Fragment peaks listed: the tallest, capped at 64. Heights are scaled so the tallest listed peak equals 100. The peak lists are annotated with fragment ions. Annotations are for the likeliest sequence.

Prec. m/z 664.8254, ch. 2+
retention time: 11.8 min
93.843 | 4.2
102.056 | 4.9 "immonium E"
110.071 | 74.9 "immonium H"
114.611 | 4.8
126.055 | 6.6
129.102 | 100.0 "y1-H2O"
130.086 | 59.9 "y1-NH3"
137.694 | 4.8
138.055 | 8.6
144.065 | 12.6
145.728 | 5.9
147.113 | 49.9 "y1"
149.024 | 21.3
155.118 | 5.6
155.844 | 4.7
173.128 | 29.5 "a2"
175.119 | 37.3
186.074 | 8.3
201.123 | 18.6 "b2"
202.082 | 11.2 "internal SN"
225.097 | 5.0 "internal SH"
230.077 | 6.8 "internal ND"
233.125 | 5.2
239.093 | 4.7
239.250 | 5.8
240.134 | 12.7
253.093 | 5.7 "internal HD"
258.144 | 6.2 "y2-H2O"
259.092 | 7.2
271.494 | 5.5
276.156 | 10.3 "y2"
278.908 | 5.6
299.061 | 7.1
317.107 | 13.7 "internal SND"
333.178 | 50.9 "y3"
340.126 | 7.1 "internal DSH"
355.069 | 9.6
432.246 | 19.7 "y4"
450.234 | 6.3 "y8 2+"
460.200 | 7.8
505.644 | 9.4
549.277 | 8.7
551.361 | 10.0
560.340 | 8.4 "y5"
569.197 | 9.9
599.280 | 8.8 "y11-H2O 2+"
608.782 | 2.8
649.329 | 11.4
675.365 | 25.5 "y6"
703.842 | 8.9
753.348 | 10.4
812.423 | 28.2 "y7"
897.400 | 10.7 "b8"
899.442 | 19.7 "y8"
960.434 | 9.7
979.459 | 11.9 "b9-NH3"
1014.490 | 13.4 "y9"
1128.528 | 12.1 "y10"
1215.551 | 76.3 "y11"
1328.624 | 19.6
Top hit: LSNDSHDKVGEK (0.99)
PTMs: none | Theoretical neutral mass: 1327.6368 Da | Cleavages seen: 11 of 11 | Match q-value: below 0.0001 | Protein: Putative elongation factor-1 beta,delta (A0A3Q0KBP0) | Species: Schistosoma mansoni | Neutral mass: 1327.636 Da

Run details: The material is from Schistosoma mansoni. Sample details: material: male head; time: adult, 45 days after mouse infection; sex: male. The protein sample was treated with trypsin for digestion.